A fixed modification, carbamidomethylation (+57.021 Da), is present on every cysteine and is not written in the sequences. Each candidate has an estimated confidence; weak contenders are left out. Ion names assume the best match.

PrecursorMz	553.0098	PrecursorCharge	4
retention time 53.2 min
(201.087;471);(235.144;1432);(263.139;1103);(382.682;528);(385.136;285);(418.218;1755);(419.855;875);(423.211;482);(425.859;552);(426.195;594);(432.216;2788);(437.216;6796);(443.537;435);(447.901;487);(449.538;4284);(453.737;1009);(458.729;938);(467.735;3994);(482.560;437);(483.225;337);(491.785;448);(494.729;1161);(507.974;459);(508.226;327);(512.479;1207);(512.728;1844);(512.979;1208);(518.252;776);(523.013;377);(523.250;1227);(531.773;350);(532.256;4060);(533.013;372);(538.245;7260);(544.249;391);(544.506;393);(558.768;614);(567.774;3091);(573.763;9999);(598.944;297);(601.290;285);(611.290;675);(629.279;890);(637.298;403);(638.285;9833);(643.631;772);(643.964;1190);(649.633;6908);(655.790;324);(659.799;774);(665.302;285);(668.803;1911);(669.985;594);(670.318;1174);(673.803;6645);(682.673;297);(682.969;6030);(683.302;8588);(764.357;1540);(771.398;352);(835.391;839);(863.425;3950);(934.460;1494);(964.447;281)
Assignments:
437.216	y7^2
494.729	y8^2
538.245	y9^2
573.763	y10^2
638.285	y11^2
425.859	y11^3
673.803	y12^2
449.538	y12^3
482.560	y13^3
649.633	y17^3
263.139	b2
764.357	b6
382.682	b6^2
863.425	b7
432.216	b7^2
934.460	b8
467.735	b8^2
532.256	b9^2
567.774	b10^2
611.290	b11^2
668.803	b12^2
629.279	y11-H2O^2
423.211	b7-H2O^2
458.729	b8-H2O^2
523.250	b9-H2O^2
558.768	b10-H2O^2
659.799	b12-H2O^2
235.144	a2
201.087	AE internal
426.195	y11^3 M+1
Likeliest peptide: YVTRDEVAEASDPESKPCR 90%
PTMs: only the fixed ones | Neutral mass: 2208.010 Da | Order not fixed by the main ion series: Y1-V2, T3-E6, P13-R19

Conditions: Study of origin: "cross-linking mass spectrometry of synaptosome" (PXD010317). The biological material was derived from Mus musculus. Sample conditions: run type: fraction series; strain: C57BL/6; material: hippocampus; extract: synaptosome fraction; treatment: DSSO cross-linking; fraction: SCX fraction 17. Proteins were cut into peptides with trypsin. The fragmentation method was CID, and the measurements were made on LTQ Orbitrap Elite.